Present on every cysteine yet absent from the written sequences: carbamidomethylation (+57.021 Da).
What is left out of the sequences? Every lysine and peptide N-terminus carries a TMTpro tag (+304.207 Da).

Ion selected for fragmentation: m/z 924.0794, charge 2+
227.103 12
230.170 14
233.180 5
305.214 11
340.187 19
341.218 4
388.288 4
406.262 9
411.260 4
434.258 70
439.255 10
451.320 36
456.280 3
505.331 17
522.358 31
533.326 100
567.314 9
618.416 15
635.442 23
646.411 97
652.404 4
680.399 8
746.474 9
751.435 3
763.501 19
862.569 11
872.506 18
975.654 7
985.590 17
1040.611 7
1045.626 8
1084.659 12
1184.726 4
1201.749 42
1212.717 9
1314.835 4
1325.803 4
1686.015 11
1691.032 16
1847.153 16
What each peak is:
451.320 y1
522.358 y2
635.442 y3
763.501 y4
862.569 y5
975.654 y6
1201.749 y8
1314.835 y9
434.258 b1
533.326 b2
646.411 b3
872.506 b5
985.590 b6
1084.659 b7
1212.717 b8
1325.803 b9
746.474 y4-NH3
1184.726 y8-NH3
406.262 a1
505.331 a2
618.416 a3
1847.153 precursor
227.103 int. PE
340.187 int. IPE
341.218 int. LVQ
439.255 int. VIPE
567.314 int. PELVQ
680.399 int. PELVQL
305.214 cleaved tag
Candidate peptides:
- EVIPELVQLAK (confidence 0.99)
Mods: only the fixed ones; Monoisotopic mass: 1846.1425 Da; Error: +1.0 ppm; Matched intensity: 89%; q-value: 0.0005; Stretches of unproven order: P4-E5

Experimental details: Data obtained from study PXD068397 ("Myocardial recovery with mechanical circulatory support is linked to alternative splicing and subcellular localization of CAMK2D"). This one is from Homo sapiens. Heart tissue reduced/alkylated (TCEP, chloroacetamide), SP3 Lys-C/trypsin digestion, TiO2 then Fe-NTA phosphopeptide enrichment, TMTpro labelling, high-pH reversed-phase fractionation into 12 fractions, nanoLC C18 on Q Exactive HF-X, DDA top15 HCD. The protein sample was treated with trypsin for digestion. The instrument used was Q Exactive HF-X. Charge deconvolution was applied to those fragments whose charge was readable.